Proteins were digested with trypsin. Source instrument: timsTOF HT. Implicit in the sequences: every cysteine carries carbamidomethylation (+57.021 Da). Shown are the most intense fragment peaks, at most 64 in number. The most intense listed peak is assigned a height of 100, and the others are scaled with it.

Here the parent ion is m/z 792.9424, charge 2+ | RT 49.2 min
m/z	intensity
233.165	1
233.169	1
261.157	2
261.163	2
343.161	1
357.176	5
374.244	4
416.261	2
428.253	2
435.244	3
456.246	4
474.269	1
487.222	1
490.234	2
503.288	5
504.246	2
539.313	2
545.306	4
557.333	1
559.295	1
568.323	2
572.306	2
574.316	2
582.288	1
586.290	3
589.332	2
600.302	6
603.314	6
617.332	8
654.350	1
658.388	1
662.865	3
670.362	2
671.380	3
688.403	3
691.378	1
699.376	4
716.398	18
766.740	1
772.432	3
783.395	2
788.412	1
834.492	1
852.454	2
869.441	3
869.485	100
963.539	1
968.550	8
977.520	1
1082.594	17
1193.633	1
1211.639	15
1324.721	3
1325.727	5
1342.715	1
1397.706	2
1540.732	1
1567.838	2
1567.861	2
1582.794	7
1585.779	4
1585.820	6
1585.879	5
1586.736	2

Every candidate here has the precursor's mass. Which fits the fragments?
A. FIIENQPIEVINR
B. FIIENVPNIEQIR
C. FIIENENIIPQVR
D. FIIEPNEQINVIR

FIIENVPNIEQIR, listed as B. b and y ions matched in the spectrum: 9 for A, 16 for B, 9 for C and 7 for D.

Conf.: 99%
Matched peaks: 233.165 (a2+); 261.157 (b2+); 343.161 (internal ENV); 357.176 (internal IEN); 374.244 (b3+); 416.261 (y3+); 435.244 (y7++); 456.246 (internal IENV); 503.288 (b4+); 545.306 (y4+); 582.288 (internal PNIEQ); 589.332 (a5+); 600.302 (b5-NH3+); 617.332 (b5+); 654.350 (y11-NH3++); 658.388 (y5+); 662.865 (y11++); 688.403 (a6+); 699.376 (b6-NH3+); 716.398 (b6+); 772.432 (y6+); 852.454 (y7-NH3+); 869.485 (y7+); 968.550 (y8+); 1082.594 (y9+); 1193.633 (y10-H2O+); 1211.639 (y10+); 1324.721 (y11+); 1325.727 (y11+ isotope)